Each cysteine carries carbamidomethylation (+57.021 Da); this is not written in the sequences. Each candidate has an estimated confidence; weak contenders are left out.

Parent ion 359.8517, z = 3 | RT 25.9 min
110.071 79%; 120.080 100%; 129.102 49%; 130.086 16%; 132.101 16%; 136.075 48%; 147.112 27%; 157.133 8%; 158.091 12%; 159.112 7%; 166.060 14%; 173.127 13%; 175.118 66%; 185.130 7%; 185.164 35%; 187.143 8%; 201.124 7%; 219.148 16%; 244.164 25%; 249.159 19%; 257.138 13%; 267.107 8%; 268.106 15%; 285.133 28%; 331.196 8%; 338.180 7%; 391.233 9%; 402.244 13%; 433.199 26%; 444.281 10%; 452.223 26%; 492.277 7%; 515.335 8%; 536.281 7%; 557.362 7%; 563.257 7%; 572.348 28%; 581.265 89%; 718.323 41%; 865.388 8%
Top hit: LVFHENYR
Est. probability: 0.99
Lower-ranked matches: nothing close
Modified residues: none | Precursor mass error: -6.5 ppm | Intensity explained: 63% | Bond coverage: 6 of 7 | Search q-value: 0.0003 | From protein: 3'-5' exoribonuclease HELZ2 (HELZ2, Q9BYK8) | Protein positions: 984-991 | Order not shown by the fragments: L1-V2
Peak identities: 120.080: imm(F) | 581.265: y(4) | 110.071: imm(H) | 175.118: y(1) | 136.075: imm(Y) | 718.323: y(5) | 185.164: a(2) | 285.133: FH internal | 433.199: y(6)++ | 452.223: y(3) | 257.138: FH-CO internal | 158.091: y(1)-NH3 | 267.107: HE internal | 865.388: y(6) | 338.180: y(2) | 563.257: y(4)-H2O

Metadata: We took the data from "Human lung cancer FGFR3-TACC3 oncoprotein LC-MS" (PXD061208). Sample organism: Homo sapiens. Sample conditions: strain: A549; material: cell lysate immunoprecipitate; extract: anti-FLAG immunoprecipitation. Proteolysis was carried out with trypsin. Instrument and fragmentation method: Orbitrap Exploris 480, HCD.